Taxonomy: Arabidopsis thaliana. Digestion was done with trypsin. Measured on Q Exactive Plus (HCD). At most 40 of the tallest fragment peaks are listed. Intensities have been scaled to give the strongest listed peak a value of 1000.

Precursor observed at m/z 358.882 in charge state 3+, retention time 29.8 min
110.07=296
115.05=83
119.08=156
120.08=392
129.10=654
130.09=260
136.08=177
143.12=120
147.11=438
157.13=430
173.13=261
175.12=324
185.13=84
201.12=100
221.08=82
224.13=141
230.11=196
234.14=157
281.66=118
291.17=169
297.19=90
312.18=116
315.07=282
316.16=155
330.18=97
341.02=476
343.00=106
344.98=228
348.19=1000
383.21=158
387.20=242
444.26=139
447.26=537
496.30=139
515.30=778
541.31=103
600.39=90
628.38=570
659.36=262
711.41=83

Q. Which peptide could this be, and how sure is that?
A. KPFAAIVGGSK (99%)

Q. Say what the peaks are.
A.
  115.05 int. GG
  120.08 imm(F)
  129.10 y1-H2O
  130.09 y1-NH3
  147.11 y1
  157.13 int. AI-CO
  185.13 int. AI
  224.13 y5^2
  234.14 y2
  291.17 y3
  316.16 int. PFA
  330.18 y4-H2O
  348.19 y4
  387.20 int. PFAA
  444.26 b4
  447.26 y5
  515.30 b5
  600.39 a6
  628.38 b6

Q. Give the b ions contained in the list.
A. b4, b5 and b6.

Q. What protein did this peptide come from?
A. Phosphoglycerate kinase 3, cytosolic (PGK3, Q9SAJ4), residues 192 to 202 (shared; other genes: 1).

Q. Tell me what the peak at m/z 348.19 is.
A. The peak at m/z 348.19 is the ion y4, which here means the last 4 residues (GGSK), charge 1+.